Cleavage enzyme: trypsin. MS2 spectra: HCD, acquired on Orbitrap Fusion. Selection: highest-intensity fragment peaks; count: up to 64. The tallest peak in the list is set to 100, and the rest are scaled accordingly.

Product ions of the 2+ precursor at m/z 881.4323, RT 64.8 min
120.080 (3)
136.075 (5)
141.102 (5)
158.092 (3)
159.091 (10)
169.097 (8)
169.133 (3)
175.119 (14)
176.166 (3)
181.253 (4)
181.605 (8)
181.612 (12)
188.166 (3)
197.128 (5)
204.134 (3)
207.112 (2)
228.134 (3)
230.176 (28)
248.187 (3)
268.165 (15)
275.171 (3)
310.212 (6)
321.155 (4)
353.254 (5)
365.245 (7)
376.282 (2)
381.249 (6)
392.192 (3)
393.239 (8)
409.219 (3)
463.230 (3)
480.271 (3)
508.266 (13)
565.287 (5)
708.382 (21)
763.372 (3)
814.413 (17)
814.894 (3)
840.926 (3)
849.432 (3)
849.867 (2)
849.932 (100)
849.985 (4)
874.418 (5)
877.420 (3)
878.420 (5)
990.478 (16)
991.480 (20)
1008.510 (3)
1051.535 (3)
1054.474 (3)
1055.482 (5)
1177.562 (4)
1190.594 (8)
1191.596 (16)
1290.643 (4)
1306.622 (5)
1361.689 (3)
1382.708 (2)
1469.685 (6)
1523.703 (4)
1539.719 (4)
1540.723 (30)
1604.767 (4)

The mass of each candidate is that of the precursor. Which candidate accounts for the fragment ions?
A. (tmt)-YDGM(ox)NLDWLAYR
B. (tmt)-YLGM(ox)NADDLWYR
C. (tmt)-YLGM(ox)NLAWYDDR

(tmt)-YDGM(ox)NLDWLAYR, option A.

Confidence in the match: high, 99%
Peak identities:
immonium Y 136.075
y1-NH3 158.092
immonium W 159.091
y1 175.119
y2-NH3 321.155
a1 365.245
y3-NH3 392.192
b1 393.239
y3 409.219
a2 480.271
b2 508.266
b3 565.287
y5 708.382
precursor-CH4SO++ 849.432
b7-CH4SO 990.478
b7 1054.474
y10-CH4SO 1190.594